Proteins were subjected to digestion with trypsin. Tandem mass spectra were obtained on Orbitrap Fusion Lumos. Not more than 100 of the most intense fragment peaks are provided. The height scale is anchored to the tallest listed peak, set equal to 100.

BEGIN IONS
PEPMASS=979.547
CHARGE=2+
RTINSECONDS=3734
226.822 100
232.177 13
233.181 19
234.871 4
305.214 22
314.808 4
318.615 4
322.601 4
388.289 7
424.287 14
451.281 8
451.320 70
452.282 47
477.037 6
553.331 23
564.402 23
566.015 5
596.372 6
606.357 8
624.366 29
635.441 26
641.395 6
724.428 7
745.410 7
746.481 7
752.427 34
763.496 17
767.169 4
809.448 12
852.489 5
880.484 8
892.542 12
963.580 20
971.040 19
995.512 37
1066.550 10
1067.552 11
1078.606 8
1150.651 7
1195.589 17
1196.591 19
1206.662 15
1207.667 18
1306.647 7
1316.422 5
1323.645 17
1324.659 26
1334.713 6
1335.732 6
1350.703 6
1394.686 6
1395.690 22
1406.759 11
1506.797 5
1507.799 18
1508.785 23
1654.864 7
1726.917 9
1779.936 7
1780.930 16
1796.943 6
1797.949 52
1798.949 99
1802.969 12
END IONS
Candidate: [+304.2071]-FTAQGADAEQALK[+304.2071] - near certain
Chemical formula: C74[13C]14H142N18[15N]4O27
Intensity explained: 54%
Bond coverage: 12 of 12
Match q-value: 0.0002
Neutral mass: 1957.079 Da
Order not shown by the fragments: none
Marked peaks:
305.21,whole tag
424.29,a1+
451.32,y1+
452.28,b1+
553.33,b2+
564.40,y2+
596.37,a3+
606.36,b3-H2O+
624.37,b3+
635.44,y3+
724.43,a4+
746.48,y4-NH3+
752.43,b4+
763.50,y4+
809.45,b5+
852.49,a6+
880.48,b6+
892.54,y5+
963.58,y6+
971.04,precursor-NH3++
995.51,b7+
1066.55,b8+
1067.55,b8+ M+1
1078.61,y7+
1195.59,b9+
1196.59,b9+ M+1
1206.66,y9+
1207.67,y9+ M+1
1323.65,b10+
1324.66,b10+ M+1
1334.71,y10+
1394.69,b11+
1506.80,y12+